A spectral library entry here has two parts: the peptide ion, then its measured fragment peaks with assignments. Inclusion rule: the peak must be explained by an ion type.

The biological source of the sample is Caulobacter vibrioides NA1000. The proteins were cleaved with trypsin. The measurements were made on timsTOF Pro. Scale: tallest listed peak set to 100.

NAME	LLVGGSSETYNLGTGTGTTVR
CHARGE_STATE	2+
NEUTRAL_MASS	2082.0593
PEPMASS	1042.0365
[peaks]
(375.235,2) (y3),
(509.306,2) (b6-18),
(527.317,3) (b6),
(533.304,5) (y5),
(634.355,1) (y6),
(691.371,8) (y7),
(743.392,4) (b8),
(844.441,3) (b9),
(849.441,12) (y9),
(928.967,1) (y19^2+),
(962.520,1) (y10),
(985.491,1) (y20^2+),
(1007.495,1) (b10),
(1008.496,1) (b10 M+1),
(1076.567,5) (y11),
(1103.530,1) (b11-18),
(1121.555,1) (b11),
(1234.616,4) (b12),
(1239.648,2) (y12),
(1340.682,1) (y13),
(1757.833,5) (y18),
(1838.883,2) (y19-18),
(1856.887,6) (y19),
(2083.064,100) (p)
Confidence: high, 99%